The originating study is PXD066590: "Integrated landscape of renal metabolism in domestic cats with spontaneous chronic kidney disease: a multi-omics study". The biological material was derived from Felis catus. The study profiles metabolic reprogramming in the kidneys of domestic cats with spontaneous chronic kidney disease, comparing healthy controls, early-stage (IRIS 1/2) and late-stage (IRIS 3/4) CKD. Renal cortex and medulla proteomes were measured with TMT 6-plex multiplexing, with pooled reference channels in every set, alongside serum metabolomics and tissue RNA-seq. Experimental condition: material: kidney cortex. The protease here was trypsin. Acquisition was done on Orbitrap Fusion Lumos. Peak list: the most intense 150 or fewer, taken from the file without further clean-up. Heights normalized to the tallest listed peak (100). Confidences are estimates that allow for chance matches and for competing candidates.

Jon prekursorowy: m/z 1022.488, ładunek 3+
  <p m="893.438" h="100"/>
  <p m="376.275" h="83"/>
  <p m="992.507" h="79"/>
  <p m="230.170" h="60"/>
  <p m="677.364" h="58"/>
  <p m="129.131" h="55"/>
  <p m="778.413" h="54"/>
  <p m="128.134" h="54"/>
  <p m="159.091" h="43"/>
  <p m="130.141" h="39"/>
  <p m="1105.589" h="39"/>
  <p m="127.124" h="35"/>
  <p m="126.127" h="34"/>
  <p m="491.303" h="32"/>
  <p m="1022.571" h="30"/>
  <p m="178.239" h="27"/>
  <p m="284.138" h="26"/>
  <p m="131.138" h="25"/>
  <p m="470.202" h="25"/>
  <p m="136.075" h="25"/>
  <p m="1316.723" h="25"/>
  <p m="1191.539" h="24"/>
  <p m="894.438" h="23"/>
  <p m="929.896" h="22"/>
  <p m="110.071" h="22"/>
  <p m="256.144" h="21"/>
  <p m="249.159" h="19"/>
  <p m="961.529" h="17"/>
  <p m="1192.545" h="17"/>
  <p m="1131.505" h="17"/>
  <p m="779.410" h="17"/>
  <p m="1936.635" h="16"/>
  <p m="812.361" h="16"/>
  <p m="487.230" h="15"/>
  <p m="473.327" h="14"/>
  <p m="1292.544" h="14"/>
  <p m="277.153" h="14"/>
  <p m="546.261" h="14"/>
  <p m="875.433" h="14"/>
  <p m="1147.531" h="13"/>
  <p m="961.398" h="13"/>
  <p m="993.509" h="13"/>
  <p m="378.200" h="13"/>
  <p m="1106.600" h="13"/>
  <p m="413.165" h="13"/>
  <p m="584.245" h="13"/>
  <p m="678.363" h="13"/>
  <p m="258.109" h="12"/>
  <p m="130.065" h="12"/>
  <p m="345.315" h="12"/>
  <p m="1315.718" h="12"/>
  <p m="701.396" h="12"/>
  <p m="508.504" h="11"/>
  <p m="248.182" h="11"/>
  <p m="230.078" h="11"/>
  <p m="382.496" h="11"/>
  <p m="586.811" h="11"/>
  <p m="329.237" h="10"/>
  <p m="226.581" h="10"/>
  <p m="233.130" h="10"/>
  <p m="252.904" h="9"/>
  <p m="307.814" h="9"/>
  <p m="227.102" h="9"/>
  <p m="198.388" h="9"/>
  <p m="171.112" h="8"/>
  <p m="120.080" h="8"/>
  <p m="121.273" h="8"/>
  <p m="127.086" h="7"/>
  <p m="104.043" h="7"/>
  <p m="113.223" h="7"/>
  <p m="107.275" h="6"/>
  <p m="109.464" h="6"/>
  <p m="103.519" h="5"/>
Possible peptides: {"YLTLTHSC(+57.02)NTPWADNWLVDTGEDK(+229.16)": 0.90}
Elemental formula: C133[13C]4H202N33[15N]O44S | Monoisotopic mass: 3064.4439 Da | Share of listed intensity explained: 69% | Precursor neutral mass: 3064.442 Da
Ions assigned: 376.275 y1+ +K(+229.16), 491.303 y2+ +D, 677.364 y4+ +GE, 778.413 y5+ +T, 893.438 y6+ +D, 992.507 y7+ +V, 1105.589 y8+ +L, 277.153 b2+ +YL, 378.200 b3+ +T, 1191.539 b10+, 875.433 y6-H2O+, 249.159 a2+, 230.078 DN internal, 256.144 PW-CO internal, 284.138 PW internal, 470.202 PWAD internal, 584.245 PWADN internal, 110.071 immonium H, 136.075 immonium Y, 159.091 immonium W, 230.170 whole tag, 126.127 reporter ion, 127.124 reporter ion, 128.134 reporter ion, 129.131 reporter ion, 130.141 reporter ion, 131.138 reporter ion, 678.363 y4+ isotope, 779.410 y5+ isotope, 894.438 y6+ isotope, 993.509 y7+ isotope, 1106.600 y8+ isotope, 1192.545 b10+ isotope